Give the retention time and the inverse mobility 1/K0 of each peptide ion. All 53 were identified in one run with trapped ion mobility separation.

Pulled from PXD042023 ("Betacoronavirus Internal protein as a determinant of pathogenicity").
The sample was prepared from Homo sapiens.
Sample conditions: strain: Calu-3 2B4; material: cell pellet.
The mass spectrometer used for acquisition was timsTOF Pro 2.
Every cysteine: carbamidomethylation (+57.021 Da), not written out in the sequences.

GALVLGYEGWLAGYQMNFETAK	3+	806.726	52.7	1.048
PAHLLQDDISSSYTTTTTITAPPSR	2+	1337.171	37.5	1.351
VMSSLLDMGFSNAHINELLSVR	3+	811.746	51.3	1.071
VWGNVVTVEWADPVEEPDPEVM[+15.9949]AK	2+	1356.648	48.2	1.371
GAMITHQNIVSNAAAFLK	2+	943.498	40.3	1.199
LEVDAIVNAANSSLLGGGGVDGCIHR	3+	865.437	46.9	1.111
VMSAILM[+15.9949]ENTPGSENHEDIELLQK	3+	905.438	39.7	0.999
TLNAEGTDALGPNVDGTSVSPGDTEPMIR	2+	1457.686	40.8	1.355
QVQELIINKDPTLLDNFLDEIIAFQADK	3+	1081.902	58.3	1.084
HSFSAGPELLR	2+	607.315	26.5	0.906
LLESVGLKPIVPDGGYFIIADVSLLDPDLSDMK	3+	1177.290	58.2	1.151
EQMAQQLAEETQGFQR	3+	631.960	36.7	0.883
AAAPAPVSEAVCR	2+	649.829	22.7	0.917
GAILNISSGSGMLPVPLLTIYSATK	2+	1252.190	56.0	1.406
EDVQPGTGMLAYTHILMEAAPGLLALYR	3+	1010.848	57.5	1.092
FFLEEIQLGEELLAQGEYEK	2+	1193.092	56.5	1.321
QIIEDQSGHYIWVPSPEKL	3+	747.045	42.5	0.930
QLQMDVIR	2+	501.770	29.6	0.863
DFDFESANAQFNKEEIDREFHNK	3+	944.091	37.6	1.097
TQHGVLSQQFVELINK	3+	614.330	39.6	0.823
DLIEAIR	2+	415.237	34.0	0.768
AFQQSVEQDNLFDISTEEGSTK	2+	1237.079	42.0	1.290
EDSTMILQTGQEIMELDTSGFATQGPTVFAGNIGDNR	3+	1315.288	55.8	1.257
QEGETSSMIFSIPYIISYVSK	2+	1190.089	56.9	1.279
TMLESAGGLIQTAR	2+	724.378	37.4	1.000
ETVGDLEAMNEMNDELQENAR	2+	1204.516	42.1	1.262
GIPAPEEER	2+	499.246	17.3	0.818
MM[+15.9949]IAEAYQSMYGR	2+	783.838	34.9	1.048
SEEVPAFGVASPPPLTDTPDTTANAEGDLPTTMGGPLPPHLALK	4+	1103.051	49.9	1.176
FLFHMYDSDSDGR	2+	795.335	36.3	1.053
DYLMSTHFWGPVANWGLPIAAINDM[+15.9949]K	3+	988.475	54.5	1.047
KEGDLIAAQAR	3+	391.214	15.3	0.746
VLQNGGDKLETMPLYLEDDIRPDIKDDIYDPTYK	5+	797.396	46.0	1.058
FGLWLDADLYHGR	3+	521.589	45.1	0.803
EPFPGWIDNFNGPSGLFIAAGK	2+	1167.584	53.7	1.262
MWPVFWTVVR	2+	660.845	52.0	0.940
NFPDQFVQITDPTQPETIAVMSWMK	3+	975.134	54.6	1.135
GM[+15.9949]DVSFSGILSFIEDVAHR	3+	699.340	56.8	0.961
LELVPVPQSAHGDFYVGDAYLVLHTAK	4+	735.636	47.2	1.052
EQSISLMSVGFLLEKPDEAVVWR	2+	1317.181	53.2	1.452
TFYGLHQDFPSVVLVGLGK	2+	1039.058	48.1	1.255
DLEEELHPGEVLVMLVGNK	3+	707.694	52.0	0.965
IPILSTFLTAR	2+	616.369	49.7	0.936
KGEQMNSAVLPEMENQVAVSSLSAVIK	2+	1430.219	47.2	1.454
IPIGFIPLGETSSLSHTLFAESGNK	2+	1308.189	51.1	1.470
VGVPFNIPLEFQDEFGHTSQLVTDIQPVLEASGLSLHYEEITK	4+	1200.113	57.4	1.249
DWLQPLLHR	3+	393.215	41.2	0.734
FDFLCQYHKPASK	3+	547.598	26.4	0.803
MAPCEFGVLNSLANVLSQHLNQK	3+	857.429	53.3	1.076
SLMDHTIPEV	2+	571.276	38.8	0.893
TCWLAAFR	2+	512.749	40.3	0.837
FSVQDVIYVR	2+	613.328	42.8	0.952
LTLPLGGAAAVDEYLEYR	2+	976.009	50.6	1.205